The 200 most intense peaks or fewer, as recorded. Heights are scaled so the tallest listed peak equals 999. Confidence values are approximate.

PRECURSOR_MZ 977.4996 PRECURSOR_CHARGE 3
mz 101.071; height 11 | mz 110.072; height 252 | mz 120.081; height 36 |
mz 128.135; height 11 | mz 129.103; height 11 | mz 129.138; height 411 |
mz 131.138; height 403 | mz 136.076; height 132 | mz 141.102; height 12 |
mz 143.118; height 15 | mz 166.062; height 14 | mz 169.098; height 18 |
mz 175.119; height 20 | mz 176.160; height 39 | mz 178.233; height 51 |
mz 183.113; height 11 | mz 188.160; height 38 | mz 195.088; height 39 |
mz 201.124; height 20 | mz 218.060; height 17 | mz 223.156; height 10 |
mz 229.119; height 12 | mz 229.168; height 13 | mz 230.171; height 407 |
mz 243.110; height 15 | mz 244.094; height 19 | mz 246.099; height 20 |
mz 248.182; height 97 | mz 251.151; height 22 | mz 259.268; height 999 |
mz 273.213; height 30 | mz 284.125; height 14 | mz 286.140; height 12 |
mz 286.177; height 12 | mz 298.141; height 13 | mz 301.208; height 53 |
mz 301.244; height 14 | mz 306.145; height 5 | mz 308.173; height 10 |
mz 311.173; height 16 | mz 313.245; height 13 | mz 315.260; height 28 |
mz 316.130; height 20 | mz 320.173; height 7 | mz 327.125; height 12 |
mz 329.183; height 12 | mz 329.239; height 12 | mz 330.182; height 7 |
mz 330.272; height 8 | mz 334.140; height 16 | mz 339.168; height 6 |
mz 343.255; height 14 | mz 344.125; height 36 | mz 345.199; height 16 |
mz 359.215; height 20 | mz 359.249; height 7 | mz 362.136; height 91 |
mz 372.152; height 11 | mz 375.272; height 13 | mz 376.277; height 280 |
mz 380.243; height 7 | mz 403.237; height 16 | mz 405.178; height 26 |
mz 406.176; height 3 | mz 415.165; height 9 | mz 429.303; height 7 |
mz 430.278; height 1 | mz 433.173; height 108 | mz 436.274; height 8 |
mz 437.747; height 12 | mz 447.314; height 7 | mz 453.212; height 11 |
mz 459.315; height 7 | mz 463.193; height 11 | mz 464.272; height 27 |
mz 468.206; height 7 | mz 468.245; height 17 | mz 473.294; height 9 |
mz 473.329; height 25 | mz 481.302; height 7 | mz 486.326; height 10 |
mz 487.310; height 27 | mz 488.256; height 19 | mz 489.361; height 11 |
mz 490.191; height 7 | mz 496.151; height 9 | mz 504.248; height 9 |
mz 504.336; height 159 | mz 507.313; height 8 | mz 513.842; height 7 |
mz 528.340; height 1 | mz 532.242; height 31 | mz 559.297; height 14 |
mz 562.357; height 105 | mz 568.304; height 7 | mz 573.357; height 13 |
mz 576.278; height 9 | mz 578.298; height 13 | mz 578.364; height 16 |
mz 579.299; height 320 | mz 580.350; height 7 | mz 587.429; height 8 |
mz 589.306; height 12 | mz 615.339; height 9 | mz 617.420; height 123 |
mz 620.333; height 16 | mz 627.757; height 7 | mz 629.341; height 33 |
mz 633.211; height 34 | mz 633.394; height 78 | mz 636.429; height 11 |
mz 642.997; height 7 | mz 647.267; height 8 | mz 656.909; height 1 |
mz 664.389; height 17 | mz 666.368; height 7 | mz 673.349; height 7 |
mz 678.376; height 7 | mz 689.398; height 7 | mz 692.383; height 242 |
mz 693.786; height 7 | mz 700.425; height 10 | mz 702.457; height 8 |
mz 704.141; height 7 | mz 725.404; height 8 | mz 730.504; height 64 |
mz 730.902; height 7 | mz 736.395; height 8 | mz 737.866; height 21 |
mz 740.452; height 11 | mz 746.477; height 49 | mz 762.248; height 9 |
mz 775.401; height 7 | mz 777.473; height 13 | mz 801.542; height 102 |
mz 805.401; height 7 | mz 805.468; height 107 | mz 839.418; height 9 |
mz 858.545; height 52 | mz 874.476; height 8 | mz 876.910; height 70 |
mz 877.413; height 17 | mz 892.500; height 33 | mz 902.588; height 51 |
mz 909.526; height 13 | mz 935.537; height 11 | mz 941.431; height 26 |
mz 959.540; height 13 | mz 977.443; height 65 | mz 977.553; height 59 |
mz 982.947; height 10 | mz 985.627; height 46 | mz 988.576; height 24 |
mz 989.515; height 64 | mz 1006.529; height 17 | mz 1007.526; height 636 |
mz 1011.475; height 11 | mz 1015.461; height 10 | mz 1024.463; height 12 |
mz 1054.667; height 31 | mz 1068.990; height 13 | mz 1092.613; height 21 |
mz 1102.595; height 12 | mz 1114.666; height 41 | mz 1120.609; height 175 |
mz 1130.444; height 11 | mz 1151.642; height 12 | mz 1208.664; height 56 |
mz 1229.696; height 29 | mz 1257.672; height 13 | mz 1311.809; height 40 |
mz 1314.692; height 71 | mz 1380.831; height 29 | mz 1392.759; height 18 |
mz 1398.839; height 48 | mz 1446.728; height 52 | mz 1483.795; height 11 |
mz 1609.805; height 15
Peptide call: [+229.1629]-AYDIISDIHGC[+57.0215]YDEM[+15.9949]TALIQK[+229.1629]
Conf.: fairly confident, 90%
Modifications: a TMT 6/10/11-plex tag on the N-terminus, carbamidomethylation on C11, oxidation on M15 and a TMT 6/10/11-plex tag on K21; Calculated monoisotopic mass: 2929.4607 Da; Explained intensity: 59%; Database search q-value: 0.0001; Precursor neutral mass: 2929.477 Da; Order taken from the database: Y12-D13
Peaks accounted for: 1007.526 b7, 129.138 reporter ion, 230.171 intact tag, 131.138 reporter ion, 579.299 b3, 376.277 y1, 110.072 immonium H, 692.383 b4, 1120.609 b8, 504.336 y2, 136.076 immonium Y, 617.420 y3, 805.468 b5, 801.542 y5, 1314.692 b10, 876.910 b13++, 730.504 y4, 989.515 b7-H2O, 301.208 b1, 902.588 y6, 985.627 y7-CH4SO, 1114.666 y8-CH4SO, 195.088 internal-HG, 629.341 b9++, 892.500 b6, 273.213 a1, 1229.696 y9-CH4SO, 464.272 b2, 487.310 y2-NH3, 941.431 b14++, 251.151 internal-IH, 737.866 b11++, 1092.613 a8, 201.124 internal-IS, 1392.759 y10-CH4SO, 218.060 internal-GC[+57.0215], 664.389 a4, 877.413 b13++ isotope, 620.333 b9-H2O++, 1609.805 y12-CH4SO, 1257.672 b9, 777.473 a5, 286.177 internal-TAL, 1102.595 b8-H2O, 229.119 internal-DI, 1011.475 y15-NH3++, 128.135 reporter ion, 453.212 internal-SDIH, 183.113 internal-IS-H2O, 101.071 immonium Q, 223.156 internal-IH-CO, 486.326 y2-H2O, 308.173 internal-IHG, 496.151 internal-GC[+57.0215]YD, 436.274 a2, 468.206 internal-IHGC[+57.0215], 359.249 y1-NH3

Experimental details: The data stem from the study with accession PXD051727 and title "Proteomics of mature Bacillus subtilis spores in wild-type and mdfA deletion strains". Source organism: Bacillus subtilis PY79. The protein sample was treated with trypsin for digestion. Data acquired on Orbitrap Fusion.